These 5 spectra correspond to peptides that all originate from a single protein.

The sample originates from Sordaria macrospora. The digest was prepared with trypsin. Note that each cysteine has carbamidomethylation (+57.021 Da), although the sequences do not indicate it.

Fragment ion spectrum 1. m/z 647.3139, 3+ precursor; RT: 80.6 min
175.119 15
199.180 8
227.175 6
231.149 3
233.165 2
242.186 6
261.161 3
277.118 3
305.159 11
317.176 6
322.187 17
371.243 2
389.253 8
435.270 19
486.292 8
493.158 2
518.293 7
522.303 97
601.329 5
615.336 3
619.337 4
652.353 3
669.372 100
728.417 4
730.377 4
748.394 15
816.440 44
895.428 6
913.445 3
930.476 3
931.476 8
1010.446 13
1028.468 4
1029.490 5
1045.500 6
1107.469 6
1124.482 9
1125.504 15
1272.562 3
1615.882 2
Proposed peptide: KLFETEM(ox)DNFFSLFR
Certainty: 99%
Other possibilities: nothing close
Annotated peaks:
  669.372 y5
  522.303 y4
  816.440 y6
  435.270 y3
  322.187 y2
  175.119 y1
  748.394 b6
  1010.446 b8
  305.159 y2-NH3
  1124.482 b9
  389.253 b3
  518.293 b4
  1107.469 b9-NH3
  895.428 b7
  1045.500 y8
  242.186 b2
  601.329 b5-H2O
  730.377 b6-H2O
  619.337 b5
  1028.468 y8-NH3
  930.476 y7
  277.118 internal FE
  261.161 internal LF
  652.353 y5-NH3
  913.445 y7-NH3
  371.243 b3-H2O
  493.158 internal TEM(ox)D
  233.165 internal LF-CO

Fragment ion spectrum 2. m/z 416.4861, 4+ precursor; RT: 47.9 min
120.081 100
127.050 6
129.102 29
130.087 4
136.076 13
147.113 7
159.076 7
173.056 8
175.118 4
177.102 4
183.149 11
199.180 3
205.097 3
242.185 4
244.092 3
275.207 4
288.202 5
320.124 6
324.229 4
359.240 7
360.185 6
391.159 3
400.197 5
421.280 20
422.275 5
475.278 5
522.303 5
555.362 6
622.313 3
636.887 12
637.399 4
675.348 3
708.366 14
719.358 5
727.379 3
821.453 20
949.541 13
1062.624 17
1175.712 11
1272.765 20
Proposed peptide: FGDAPLIKLGNDFKK
Certainty: 99%
Other possibilities: nothing close
Annotated peaks:
  120.081 immonium F
  129.102 y1-H2O
  821.453 y7
  1272.765 y11
  1062.624 y9
  708.366 y6
  949.541 y8
  636.887 y11 2+
  1175.712 y10
  173.056 internal GD
  147.113 y1
  320.124 b3
  422.275 y3
  475.278 y8 2+
  177.102 a2
  130.087 y1-NH3
  324.229 internal PLI
  275.207 y2
  242.185 internal IK
  391.159 b4
  205.097 b2
  244.092 internal GDA

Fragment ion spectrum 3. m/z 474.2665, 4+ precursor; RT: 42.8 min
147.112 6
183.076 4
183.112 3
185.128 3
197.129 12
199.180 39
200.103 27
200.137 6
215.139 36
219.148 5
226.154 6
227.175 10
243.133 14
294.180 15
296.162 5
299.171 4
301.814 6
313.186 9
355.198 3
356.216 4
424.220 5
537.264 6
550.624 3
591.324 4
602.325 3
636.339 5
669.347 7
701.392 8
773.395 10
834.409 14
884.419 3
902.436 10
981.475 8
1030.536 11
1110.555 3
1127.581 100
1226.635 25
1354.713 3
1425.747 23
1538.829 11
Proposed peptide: LLEIAQVPKEHVNEFK
Certainty: 99%
Other possibilities: nothing close
Annotated peaks:
  1127.581 y9
  199.180 a2
  215.139 internal LE-CO
  200.103 internal AQ
  1226.635 y10
  1425.747 y12
  294.180 y2
  243.133 internal LE
  197.129 internal VP
  1030.536 y8
  1538.829 y13
  773.395 y6
  227.175 b2
  902.436 y7
  313.186 internal IAQ
  669.347 y11-NH3 2+
  537.264 y4
  147.112 y1
  226.154 internal PK
  636.339 y5
  591.324 internal PKEHV
  299.171 internal AQV
  356.216 b3
  1110.555 y9-NH3
  185.128 internal IA
  1354.713 y11
  884.419 y7-H2O
  355.198 internal PKE

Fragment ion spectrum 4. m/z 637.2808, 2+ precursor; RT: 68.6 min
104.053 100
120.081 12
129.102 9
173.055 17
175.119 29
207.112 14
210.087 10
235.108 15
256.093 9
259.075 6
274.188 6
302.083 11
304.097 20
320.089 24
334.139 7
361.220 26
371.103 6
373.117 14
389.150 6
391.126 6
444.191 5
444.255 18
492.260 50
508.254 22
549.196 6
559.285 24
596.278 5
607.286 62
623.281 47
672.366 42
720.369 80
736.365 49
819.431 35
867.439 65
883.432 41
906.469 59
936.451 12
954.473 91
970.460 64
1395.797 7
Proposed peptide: DGMSFLDM(ox)SVR
Certainty: 95%
Other possibilities: DGM(ox)SFLDMSVR [5%]
Annotated peaks for the first candidate:
  104.053 immonium M
  970.460 y8
  906.469 y8-CH4SO
  736.365 y6
  623.281 y5
  672.366 y6-CH4SO
  883.432 y7
  819.431 y7-CH4SO
  175.119 y1
  361.220 y3
  559.285 y5-CH4SO
  508.254 y4
  304.097 b3
  444.255 y4-CH4SO
  173.055 b2
  373.117 b4-H2O
  120.081 immonium F
  391.126 b4
  274.188 y2

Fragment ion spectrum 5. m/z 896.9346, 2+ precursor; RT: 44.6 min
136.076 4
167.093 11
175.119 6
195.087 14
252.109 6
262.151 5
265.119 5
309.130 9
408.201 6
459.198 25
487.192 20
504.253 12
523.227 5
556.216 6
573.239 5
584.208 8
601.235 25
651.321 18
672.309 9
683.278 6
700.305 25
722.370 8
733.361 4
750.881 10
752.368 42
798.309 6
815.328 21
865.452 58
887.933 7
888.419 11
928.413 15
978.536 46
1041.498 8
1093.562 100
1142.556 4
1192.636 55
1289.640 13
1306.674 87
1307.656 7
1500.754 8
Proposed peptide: YEGHNVDILTFNQSR
Certainty: 99%
Other possibilities: nothing close
Annotated peaks:
  1093.562 y9
  1306.674 y11
  865.452 y7
  1192.636 y10
  978.536 y8
  752.368 y6
  459.198 a4
  700.305 b6
  601.235 b5
  815.328 b7
  487.192 b4
  651.321 y5
  928.413 b8
  195.087 internal GH
  504.253 y4
  167.093 internal GH-CO
  888.419 prec-NH3 2+
  750.881 y13 2+
  672.309 a6
  309.130 internal GHN
  1041.498 b9
  722.370 y12 2+
  584.208 b5-NH3
  1500.754 y13
  887.933 prec-H2O 2+
  175.119 y1
  408.201 internal GHNV
  683.278 b6-NH3
  252.109 internal HN
  798.309 b7-NH3
  262.151 y2
  573.239 a5
  265.119 a2
  136.076 immonium Y
  1142.556 b10

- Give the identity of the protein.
  UTP--glucose-1-phosphate uridylyltransferase (SMACR_04810, A0A8S8ZWD4).

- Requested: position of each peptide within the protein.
  KLFETEMDNFFSLFR (67-81), DGMSFLDMSVR (150-160), YEGHNVDILTFNQSR (194-208), LLEIAQVPKEHVNEFK (313-328), FGDAPLIKLGNDFKK (413-427).

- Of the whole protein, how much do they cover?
  They cover 72 of 497 residues (14%).